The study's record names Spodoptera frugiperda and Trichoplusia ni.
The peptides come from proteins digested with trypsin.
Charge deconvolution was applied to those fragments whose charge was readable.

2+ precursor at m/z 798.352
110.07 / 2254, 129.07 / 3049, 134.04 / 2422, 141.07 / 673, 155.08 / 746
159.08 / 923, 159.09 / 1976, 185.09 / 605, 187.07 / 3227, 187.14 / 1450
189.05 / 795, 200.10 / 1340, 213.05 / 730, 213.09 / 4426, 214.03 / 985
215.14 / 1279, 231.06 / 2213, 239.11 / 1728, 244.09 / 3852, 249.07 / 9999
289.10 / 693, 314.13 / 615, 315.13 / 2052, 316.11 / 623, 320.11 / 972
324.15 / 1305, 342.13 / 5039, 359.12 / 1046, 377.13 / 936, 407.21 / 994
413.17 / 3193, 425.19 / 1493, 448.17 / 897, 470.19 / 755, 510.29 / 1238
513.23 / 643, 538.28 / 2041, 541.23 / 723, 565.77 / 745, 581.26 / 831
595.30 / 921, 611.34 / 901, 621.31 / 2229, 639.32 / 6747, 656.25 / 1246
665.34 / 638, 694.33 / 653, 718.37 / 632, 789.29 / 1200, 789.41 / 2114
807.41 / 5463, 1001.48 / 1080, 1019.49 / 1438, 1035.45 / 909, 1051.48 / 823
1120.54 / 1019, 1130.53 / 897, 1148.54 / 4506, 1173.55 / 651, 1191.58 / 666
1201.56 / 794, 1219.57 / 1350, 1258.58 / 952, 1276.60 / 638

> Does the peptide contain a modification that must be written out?
The answer is no.

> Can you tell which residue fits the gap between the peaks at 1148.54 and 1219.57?
The gap comes to 71.03. The residue that fits is alanine (A), residue mass 71.04.

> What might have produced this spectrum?
#1 LTWHTPAPDEAGADD: 99%

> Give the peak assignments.
134.04: y1
249.07: y2
320.11: y3
377.13: y4
448.17: y5
789.29: y8
215.14: b2
538.28: b4
639.32: b5
807.41: b7
1019.49: b9
1148.54: b10
1219.57: b11
1276.60: b12
231.06: y2-H2O
359.12: y4-H2O
621.31: b5-H2O
718.37: b6-H2O
789.41: b7-H2O
1001.48: b9-H2O
1130.53: b10-H2O
565.77: b10-H2O²⁺
1201.56: b11-H2O
1258.58: b12-H2O
187.14: a2
1120.54: a10
1191.58: a11
129.07: AG internal
159.08: AD-CO internal
185.09: PD-CO internal
187.07: AD internal
200.10: AGA internal
213.09: PD internal
239.11: HT internal
244.09: GAD internal
315.13: AGAD internal
324.15: WH internal
342.13: PDE internal
413.17: APDE internal
425.19: TWH internal
470.19: PDEAG internal
541.23: PDEAGA internal
581.26: PAPDEA internal
110.07: imm(H)
159.09: imm(W)

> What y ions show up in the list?
y1, y2, y3, y4, y5 and y8.

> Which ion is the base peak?
The peak at m/z 249.07 is assigned to y2, which represents the last 2 residues (DD), charge 1+.

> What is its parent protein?
Heterochromatin protein 1 (LOC118274466, A0A2H1V4I1, Spodoptera frugiperda), residues 165 to 179.

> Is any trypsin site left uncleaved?
No.